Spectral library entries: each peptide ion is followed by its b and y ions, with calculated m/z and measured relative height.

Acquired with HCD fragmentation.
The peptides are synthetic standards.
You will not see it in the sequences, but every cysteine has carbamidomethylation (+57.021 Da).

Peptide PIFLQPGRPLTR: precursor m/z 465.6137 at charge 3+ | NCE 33
175.12:23 = y1,
211.14:13 = b2,
358.21:3 = b3,
398.74:10 = y7^2+,
462.77:8 = y8^2+,
486.30:9 = y4,
519.31:20 = y9^2+,
592.85:100 = y10^2+,
649.39:38 = y11^2+,
796.48:8 = y7

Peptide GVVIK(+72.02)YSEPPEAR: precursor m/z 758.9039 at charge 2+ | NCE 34
157.10:11 = b2,
175.12:22 = y1,
246.16:16 = y2,
256.17:42 = b3,
369.25:7 = b4,
472.25:5 = y4,
569.30:100 = y5,
569.37:4 = b5,
574.78:1 = y9^2+,
698.35:8 = y6,
785.38:39 = y7,
948.44:72 = y8,
1148.56:42 = y9,
1261.64:18 = y10,
1360.71:3 = y11

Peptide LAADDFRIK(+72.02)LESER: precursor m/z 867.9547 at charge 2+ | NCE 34
175.12:96 = y1,
185.13:45 = b2,
304.16:31 = y2,
633.32:52 = y5,
833.44:100 = y6,
946.52:54 = y7

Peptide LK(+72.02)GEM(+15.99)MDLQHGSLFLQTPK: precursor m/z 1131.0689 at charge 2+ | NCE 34
147.11:18 = y1,
244.17:100 = y2,
314.21:40 = b2,
345.21:43 = y3,
371.23:17 = b3,
473.27:12 = y4,
500.27:9 = b4,
708.32:8 = b12^2+,
733.42:12 = y6,
846.51:8 = y7,
990.56:22 = y9,
1127.62:28 = y10,
1255.68:12 = y11,
1483.79:11 = y13

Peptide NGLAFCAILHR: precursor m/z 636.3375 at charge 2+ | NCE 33
172.07:56 = b2,
175.12:100 = y1,
285.16:55 = b3,
312.18:13 = y2,
356.19:21 = b4,
425.26:18 = y3,
538.35:17 = y4,
609.38:17 = y5,
769.41:62 = y6,
916.48:79 = y7,
987.52:97 = y8

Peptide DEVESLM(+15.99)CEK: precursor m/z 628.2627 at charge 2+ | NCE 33
147.11:15 = y1,
245.08:100 = b2,
276.16:3 = y2,
344.15:16 = b3

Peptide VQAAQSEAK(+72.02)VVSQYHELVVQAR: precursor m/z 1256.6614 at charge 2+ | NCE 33
175.12:35 = y1,
228.13:100 = b2,
299.17:70 = b3,
370.21:28 = b4,
374.21:34 = y3,
473.28:51 = y4,
498.27:13 = b5,
572.35:25 = y5,
685.44:27 = y6,
714.34:12 = b7,
814.48:18 = y7,
951.54:45 = y8,
1084.56:14 = b10,
1114.60:23 = y9,
1242.66:16 = y10,
1329.69:60 = y11,
1428.76:67 = y12,
1527.83:32 = y13,
1727.94:22 = y14,
1798.98:19 = y15

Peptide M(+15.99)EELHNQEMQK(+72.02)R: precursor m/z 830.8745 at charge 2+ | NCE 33
175.12:24 = y1,
277.09:20 = b2,
375.24:7 = y2,
406.13:36 = b3,
503.29:12 = y3,
519.21:9 = b4,
571.77:56 = y8^2+,
628.31:12 = y9^2+,
634.33:22 = y4,
656.27:9 = b5,
692.84:10 = y10^2+,
757.36:5 = y11^2+,
763.38:23 = y5,
770.31:4 = b6,
891.44:30 = y6,
898.37:3 = b7,
1005.48:100 = y7,
1027.41:4 = b8,
1142.54:68 = y8,
1255.62:14 = y9,
1286.51:3 = b10,
1384.66:9 = y10

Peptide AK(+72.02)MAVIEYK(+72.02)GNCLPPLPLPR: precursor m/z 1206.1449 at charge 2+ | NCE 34
175.12:10 = y1,
272.16:35 = b2,
403.20:29 = b3,
474.24:17 = b4,
482.31:24 = y4,
573.31:13 = b5,
686.39:4 = b6,
692.45:9 = y6,
789.50:100 = y7,
815.43:4 = b7,
902.58:10 = y8,
1233.68:7 = y11

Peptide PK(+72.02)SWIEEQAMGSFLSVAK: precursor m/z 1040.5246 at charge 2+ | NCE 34
147.11:16 = y1,
218.15:26 = y2,
298.18:100 = b2,
317.22:14 = y3,
385.21:75 = b3,
404.25:33 = y4,
517.33:15 = y5,
571.28:49 = b9^2+,
571.29:49 = b4,
636.80:5 = b10^2+,
664.40:12 = y6,
665.31:4 = b11^2+,
684.37:14 = b5,
751.43:4 = y7,
808.46:29 = y8,
813.41:13 = b6,
939.50:19 = y9,
942.46:7 = b7,
1010.53:24 = y10,
1070.52:10 = b8,
1138.59:16 = y11,
1141.55:10 = b9,
1267.64:13 = y12,
1396.68:37 = y13,
1695.84:8 = y15,
1782.87:11 = y16

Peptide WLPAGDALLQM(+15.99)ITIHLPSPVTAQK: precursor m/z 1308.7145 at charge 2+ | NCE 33
147.11:18 = y1,
275.17:15 = y2,
300.17:13 = b2,
346.21:8 = y3,
447.26:30 = y4,
643.38:37 = y6,
824.43:10 = b8,
827.46:100 = y8,
940.55:29 = y9,
1065.57:7 = b10,
1077.61:56 = y10,
1159.13:20 = y22^2+,
1190.69:16 = y11,
1291.74:31 = y12,
1551.86:12 = y14

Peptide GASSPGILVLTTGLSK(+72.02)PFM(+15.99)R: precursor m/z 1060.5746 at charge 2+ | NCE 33
129.07:17 = b2,
175.12:66 = y1,
216.10:18 = b3,
322.15:10 = y2,
400.18:7 = b5,
566.28:74 = y4,
570.29:15 = b7,
683.37:23 = b8,
766.39:22 = y5,
782.44:9 = b9,
853.42:35 = y6,
966.51:13 = y7,
1023.53:45 = y8,
1124.58:48 = y9,
1225.62:100 = y10,
1338.71:94 = y11,
1437.78:54 = y12,
1550.86:44 = y13

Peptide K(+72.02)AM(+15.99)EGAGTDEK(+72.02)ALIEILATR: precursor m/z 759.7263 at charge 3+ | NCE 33
175.12:17 = y1,
272.16:14 = b2,
276.17:19 = y2,
303.13:1 = b5^2+,
347.20:44 = y3,
419.20:10 = b3,
460.29:31 = y4,
548.24:13 = b4,
573.37:44 = y5,
605.26:6 = b5,
639.78:15 = b11^2+,
675.30:15 = b12^2+,
676.30:24 = b6,
702.41:100 = y6,
731.84:3 = b13^2+,
733.32:7 = b7,
788.38:1 = b14^2+,
815.50:91 = y7,
834.37:8 = b8,
928.58:69 = y8,
949.39:12 = b9,
999.62:63 = y9,
1078.44:26 = b10,
1199.74:11 = y10,
1278.55:4 = b11,
1328.78:2 = y11,
1349.59:12 = b12,
1443.81:1 = y12,
1462.67:5 = b13

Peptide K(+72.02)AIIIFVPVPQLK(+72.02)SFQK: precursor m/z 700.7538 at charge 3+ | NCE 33
147.11:3 = y1,
255.14:100 = y4^2+,
275.17:1 = y2,
379.74:2 = b6^2+,
385.24:12 = b3,
422.24:2 = y3,
498.33:10 = b4,
509.27:8 = y4,
524.30:27 = y8^2+,
611.41:8 = b5,
709.39:8 = y5,
758.48:13 = b6,
822.47:12 = y6,
857.55:10 = b7,
950.53:4 = y7,
1047.58:47 = y8,
1243.70:9 = y10